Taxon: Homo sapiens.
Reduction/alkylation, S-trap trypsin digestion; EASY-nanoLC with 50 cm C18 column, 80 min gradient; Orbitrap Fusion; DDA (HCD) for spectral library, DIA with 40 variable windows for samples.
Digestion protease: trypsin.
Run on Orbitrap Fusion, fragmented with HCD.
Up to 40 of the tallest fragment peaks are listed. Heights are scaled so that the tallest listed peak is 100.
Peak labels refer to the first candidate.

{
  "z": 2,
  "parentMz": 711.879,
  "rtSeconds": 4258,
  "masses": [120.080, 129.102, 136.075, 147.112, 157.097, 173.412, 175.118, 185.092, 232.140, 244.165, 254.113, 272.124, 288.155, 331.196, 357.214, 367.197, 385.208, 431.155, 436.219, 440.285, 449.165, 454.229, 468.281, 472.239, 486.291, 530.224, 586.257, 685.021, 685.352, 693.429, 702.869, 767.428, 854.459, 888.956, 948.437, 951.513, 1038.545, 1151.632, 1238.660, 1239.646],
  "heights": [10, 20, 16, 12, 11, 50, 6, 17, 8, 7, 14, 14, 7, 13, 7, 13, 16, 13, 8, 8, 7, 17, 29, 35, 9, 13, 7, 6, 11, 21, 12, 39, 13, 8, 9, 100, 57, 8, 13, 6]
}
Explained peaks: {"951.513": "y9", "1038.545": "y10", "767.428": "y7", "472.239": "b5", "468.281": "y4-H2O", "129.102": "y1-H2O", "454.229": "b5-H2O", "185.092": "b2", "385.208": "b4", "254.113": "b3-H2O", "272.124": "b3", "1238.660": "y12", "854.459": "y8", "367.197": "b4-H2O", "702.869": "p-H2O++", "147.112": "y1", "157.097": "a2", "486.291": "y4", "1151.632": "y11", "288.155": "internal-SLS", "357.214": "a4"}
Peptide: SPSLSPSPPSPLEK
Probability: 0.99
Modified residues: none
Protein: Microtubule-associated protein 1B (MAP1B, P46821)
Organism: Homo sapiens
Precursor neutral mass: 1421.743 Da